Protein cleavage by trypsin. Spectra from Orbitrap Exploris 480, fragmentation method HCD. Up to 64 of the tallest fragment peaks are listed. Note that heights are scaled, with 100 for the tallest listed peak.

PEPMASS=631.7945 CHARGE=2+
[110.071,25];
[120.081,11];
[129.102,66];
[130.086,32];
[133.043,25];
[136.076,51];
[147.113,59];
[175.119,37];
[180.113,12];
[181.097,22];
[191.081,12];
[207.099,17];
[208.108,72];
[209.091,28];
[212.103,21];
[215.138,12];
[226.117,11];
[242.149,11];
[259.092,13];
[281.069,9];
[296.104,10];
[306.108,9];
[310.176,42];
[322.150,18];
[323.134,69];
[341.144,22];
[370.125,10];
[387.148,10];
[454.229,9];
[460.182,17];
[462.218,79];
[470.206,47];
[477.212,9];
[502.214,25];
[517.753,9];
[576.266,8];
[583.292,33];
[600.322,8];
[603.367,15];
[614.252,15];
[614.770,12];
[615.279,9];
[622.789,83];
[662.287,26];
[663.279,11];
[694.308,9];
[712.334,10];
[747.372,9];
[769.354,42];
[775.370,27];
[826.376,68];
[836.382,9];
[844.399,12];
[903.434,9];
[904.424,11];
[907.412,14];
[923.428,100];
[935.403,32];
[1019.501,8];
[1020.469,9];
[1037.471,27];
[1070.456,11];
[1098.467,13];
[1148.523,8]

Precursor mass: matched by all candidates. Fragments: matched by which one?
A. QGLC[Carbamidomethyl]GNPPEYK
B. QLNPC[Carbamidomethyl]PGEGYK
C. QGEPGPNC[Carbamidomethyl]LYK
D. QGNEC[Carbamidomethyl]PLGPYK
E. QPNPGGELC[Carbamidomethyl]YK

Final answer: E, QPNPGGELC[Carbamidomethyl]YK. Matched b and y ions by option: 3 for A, 4 for B, 3 for C, 2 for D and 11 for E.

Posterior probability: 99%
Labelled peaks: y1-H2O = 129.102; y1-NH3 = 130.086; immonium C(cam) = 133.043; immonium Y = 136.076; y1 = 147.113; b2-H2O = 208.108; b2-NH3 = 209.091; internal-PN = 212.103; b2 = 226.117; y2 = 310.176; b3-H2O = 322.150; b3-NH3 = 323.134; internal-PGGE = 341.144; internal-PGGEL = 454.229; y8 2+ = 462.218; y3 = 470.206; b5-NH3 = 477.212; y4 = 583.292; precursor-H2O 2+ = 622.789; b7-H2O = 662.287; b7-NH3 = 663.279; y5 = 712.334; y6 = 769.354; b8-H2O = 775.370; y7 = 826.376; y8 = 923.428; b9-H2O = 935.403; y9 = 1037.471; b10-H2O = 1098.467